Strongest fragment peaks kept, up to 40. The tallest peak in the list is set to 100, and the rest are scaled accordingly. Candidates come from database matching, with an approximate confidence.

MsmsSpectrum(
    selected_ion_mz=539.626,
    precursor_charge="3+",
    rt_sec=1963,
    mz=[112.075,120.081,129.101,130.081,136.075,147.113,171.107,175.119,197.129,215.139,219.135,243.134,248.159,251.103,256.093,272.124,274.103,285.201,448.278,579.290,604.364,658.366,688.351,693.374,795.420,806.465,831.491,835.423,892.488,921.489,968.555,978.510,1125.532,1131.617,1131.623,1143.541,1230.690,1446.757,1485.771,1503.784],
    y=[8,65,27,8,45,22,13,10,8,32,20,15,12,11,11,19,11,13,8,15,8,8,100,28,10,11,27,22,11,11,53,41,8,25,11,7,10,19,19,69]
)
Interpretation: IGSEVYHNLK(fo)SLTK, highly likely, 90%
Elemental formula: C72H117N19O23
Calculated monoisotopic mass: 1615.8570 Da
Explained intensity: 42%
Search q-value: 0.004
Interpreted peaks: y1-H2O 129.101; imm(Y) 136.075; y1 147.113; y2 248.159; internal GSE-H2O 256.093; internal GSE 274.103; y4 448.278; y5 604.364; y7 831.491; y8 968.555; y9 1131.617; y10 1230.690; y12 1446.757; y13-H2O 1485.771; y13 1503.784

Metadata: Proteolysis: trypsin.